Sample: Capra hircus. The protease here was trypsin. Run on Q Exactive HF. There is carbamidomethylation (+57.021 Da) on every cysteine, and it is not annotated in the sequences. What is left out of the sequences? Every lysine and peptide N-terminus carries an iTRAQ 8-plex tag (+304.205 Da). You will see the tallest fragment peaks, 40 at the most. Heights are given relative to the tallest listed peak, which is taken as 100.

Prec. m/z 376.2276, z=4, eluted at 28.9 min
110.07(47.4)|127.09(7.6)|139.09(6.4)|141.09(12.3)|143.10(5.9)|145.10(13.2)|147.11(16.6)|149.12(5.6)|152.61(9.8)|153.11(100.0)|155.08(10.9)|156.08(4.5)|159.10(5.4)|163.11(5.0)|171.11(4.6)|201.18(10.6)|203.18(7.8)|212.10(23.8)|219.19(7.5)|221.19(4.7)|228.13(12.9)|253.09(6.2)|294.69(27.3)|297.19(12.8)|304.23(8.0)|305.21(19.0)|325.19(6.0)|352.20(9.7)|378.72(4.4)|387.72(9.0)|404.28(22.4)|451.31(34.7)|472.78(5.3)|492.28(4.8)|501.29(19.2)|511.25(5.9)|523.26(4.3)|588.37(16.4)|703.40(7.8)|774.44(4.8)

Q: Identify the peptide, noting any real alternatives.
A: VPGGLADHK
Probability correct: 0.99

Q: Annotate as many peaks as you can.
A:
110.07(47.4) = Imm-H|127.09(7.6) = ?|139.09(6.4) = ?|141.09(12.3) = ?|143.10(5.9) = ?|145.10(13.2) = ?|147.11(16.6) = ?|149.12(5.6) = ?|152.61(9.8) = ?|153.11(100.0) = ?|155.08(10.9) = ?|156.08(4.5) = ?|159.10(5.4) = ?|163.11(5.0) = ?|171.11(4.6) = ?|201.18(10.6) = ?|203.18(7.8) = ?|212.10(23.8) = internal-PGG|219.19(7.5) = ?|221.19(4.7) = ?|228.13(12.9) = internal-GGL|253.09(6.2) = ?|294.69(27.3) = y2++|297.19(12.8) = ?|304.23(8.0) = ?|305.21(19.0) = ?|325.19(6.0) = internal-PGGL|352.20(9.7) = y3++|378.72(4.4) = y4-H2O++|387.72(9.0) = y4++|404.28(22.4) = b1+|451.31(34.7) = y1+|472.78(5.3) = y6++|492.28(4.8) = y7-H2O++|501.29(19.2) = y7++|511.25(5.9) = internal-PGGLAD|523.26(4.3) = ?|588.37(16.4) = y2+|703.40(7.8) = y3+|774.44(4.8) = y4+

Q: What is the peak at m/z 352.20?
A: m/z 352.20 is labelled y3++, which refers to the last 3 residues (DHK), charge 2+.